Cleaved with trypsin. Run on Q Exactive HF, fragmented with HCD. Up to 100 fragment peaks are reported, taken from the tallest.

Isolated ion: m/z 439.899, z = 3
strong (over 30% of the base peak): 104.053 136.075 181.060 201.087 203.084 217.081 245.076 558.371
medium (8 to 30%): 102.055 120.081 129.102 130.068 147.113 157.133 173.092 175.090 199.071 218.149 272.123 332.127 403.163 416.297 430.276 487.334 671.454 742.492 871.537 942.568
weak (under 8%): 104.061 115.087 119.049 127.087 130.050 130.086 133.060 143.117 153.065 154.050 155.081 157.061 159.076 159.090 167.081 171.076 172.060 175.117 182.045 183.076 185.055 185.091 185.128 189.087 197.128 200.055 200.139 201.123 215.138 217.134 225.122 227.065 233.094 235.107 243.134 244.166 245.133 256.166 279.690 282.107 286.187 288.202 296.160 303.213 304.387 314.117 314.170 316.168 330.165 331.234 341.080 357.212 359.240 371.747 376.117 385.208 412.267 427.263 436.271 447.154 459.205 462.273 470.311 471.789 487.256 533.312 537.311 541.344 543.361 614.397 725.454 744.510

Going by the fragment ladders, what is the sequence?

A precursor at m/z 439.899 with charge 3+ means a neutral mass of 1316.675 Da.

y ladder from the C-terminus, baseline water + proton = 19.018:
y1 147.113: +128.095 = K
y2 303.213: +156.100 = R
y3 416.297: +113.084 = L/I
y4 487.334: +71.037 = A
y5 558.371: +71.037 = A
y6 671.454: +113.083 = L/I
y7 742.492: +71.038 = A
y8 871.537: +129.045 = E
y9 942.568: +71.031 = A
Step from the final y ion to the whole peptide (MH+): 375.11 = an unresolved gap

b series from the N-terminal end, starting value H+ (1.007):
b2 245.076: +244.069 = a gap that fits D + E, or M(+15.99) + P (order open)
b3 376.117: +131.041 = M
b4 447.154: +71.037 = A

Sequence with mass gaps: [244.069]MAEALAALRK. L = Leu or Ile.

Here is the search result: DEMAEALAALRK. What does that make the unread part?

244.069 Da is DE, whose residues add up to 244.070.
Total: 1316.676 Da calculated, 1316.675 Da from the precursor.

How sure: secure, 99%
Peak annotations: 102.055 immonium E | 104.053 immonium M | 129.102 y1-H2O | 130.086 y1-NH3 | 147.113 y1 | 157.133 int(AL-CO) | 173.092 int(AE-CO) | 175.090 int(MA-CO) | 183.076 int(AE-H2O) | 185.128 int(AL) | 200.139 y3-NH3^2 | 201.087 int(AE) | 203.084 int(MA) | 217.081 a2 | 227.065 b2-H2O | 245.076 b2 | 256.166 int(ALA) | 272.123 int(AEA) | 279.690 y5^2 | 286.187 y2-NH3 | 296.160 int(EAL-H2O) | 303.213 y2 | 314.117 int(EMA-H2O) | 314.170 int(EAL) | 332.127 int(EMA) | 371.747 y7^2 | 376.117 b3 | 385.208 int(AEAL) | 403.163 int(MAEA) | 412.267 int(AALR) | 416.297 y3 | 427.263 y8-H2O^2 | 436.271 y8^2 | 447.154 b4 | 470.311 y4-NH3 | 471.789 y9^2 | 487.334 y4 | 537.311 y10^2 | 541.344 y5-NH3 | 558.371 y5 | 671.454 y6 | 742.492 y7 | 871.537 y8 | 942.568 y9